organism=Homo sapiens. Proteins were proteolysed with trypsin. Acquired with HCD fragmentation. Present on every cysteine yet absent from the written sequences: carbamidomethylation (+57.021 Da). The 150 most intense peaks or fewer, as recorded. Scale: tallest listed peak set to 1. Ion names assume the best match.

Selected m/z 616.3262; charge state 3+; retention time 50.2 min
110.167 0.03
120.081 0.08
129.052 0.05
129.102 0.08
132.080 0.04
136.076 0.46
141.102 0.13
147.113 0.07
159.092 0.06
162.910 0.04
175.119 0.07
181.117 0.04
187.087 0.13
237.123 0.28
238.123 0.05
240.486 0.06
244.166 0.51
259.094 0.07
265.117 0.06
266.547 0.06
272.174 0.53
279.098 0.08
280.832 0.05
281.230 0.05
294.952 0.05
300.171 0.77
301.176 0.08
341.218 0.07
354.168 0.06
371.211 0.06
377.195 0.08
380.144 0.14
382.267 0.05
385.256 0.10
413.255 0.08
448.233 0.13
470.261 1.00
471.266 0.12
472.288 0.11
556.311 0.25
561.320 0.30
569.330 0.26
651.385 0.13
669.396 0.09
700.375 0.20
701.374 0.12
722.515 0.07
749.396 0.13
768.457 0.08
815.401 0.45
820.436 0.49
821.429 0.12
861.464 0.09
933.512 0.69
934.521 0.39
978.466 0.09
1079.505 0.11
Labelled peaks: 147.113 (y1) | 244.166 (y2) | 470.261 (y4) | 569.330 (y5) | 700.375 (y6) | 815.401 (y7) | 978.466 (y8) | 1079.505 (y9) | 341.218 (b3) | 556.311 (b5) | 669.396 (b6) | 768.457 (b7) | 129.102 (y1-H2O) | 651.385 (b6-H2O) | 237.123 (internal TY-CO) | 265.117 (internal TY) | 279.098 (internal YD) | 380.144 (internal TYD) | 136.076 (immonium Y) | 471.266 (y4 M+1) | 701.374 (y6 M+1)
Peptide matches:
- (ac)-KGINTLVTYDMVPEPK	99%
Formula: C83H135N19O26S | Mass error: +1.2 ppm | Share of listed intensity explained: 46% | Cleavages seen: 11 of 15 | Organism: Homo sapiens